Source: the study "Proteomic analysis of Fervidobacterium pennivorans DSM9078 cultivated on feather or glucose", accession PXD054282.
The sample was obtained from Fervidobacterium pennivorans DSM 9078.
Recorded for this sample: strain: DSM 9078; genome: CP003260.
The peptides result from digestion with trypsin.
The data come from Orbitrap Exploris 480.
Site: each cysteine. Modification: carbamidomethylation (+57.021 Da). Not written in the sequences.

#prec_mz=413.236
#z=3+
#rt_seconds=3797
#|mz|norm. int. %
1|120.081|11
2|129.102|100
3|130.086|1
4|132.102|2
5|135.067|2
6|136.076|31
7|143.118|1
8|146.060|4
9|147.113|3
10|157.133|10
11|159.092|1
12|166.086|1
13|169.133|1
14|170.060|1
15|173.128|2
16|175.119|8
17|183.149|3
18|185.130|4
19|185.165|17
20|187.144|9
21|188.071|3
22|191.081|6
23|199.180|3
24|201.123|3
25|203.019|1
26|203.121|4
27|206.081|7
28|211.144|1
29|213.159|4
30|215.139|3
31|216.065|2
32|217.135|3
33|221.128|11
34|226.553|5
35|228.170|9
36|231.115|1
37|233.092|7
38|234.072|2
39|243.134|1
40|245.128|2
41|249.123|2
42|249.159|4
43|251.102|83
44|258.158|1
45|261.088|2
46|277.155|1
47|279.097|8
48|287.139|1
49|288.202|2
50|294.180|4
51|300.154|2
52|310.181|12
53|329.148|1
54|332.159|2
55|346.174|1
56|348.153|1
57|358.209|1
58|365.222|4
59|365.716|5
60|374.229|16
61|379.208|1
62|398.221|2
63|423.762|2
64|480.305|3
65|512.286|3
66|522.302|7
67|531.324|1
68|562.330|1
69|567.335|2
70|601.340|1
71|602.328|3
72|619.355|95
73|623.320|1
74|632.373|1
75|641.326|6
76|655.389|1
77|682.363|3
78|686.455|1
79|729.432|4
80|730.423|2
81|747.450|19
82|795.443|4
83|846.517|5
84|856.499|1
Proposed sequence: DYIVKPFSIR
Estimated probability: 0.99
Other candidates: none
Chemical formula: C59H92N14O15
Calculated mass: 1236.6867 Da
Share of listed intensity explained: 42%
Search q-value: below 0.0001
Protein match: Response regulator with CheY-like receiver domain and winged-helix DNA-binding domain (Ferpe_0080, H9U9P9)
Species: Fervidobacterium pennivorans
Measured neutral mass: 1236.686 Da
Fragment annotation:
251.10 → a2
136.08 → immonium Y
747.45 → y6
185.17 → internal-IV-28
374.23 → y6(2+)
120.08 → immonium F
228.17 → internal-VK
279.10 → b2
175.12 → y1
522.30 → y4
846.52 → y7
365.72 → y6-17(2+)
213.16 → internal-IV
365.22 → y6-18(2+)
729.43 → y6-18
249.16 → internal-YI-28
480.31 → y8(2+)
201.12 → internal-SI
217.14 → internal-PF-28
730.42 → y6-17
423.76 → y7(2+)
261.09 → b2-18
173.13 → internal-SI-28
332.16 → internal-PFS
288.20 → y2
245.13 → internal-PF
277.16 → internal-YI
358.21 → y3-17
601.34 → b5-18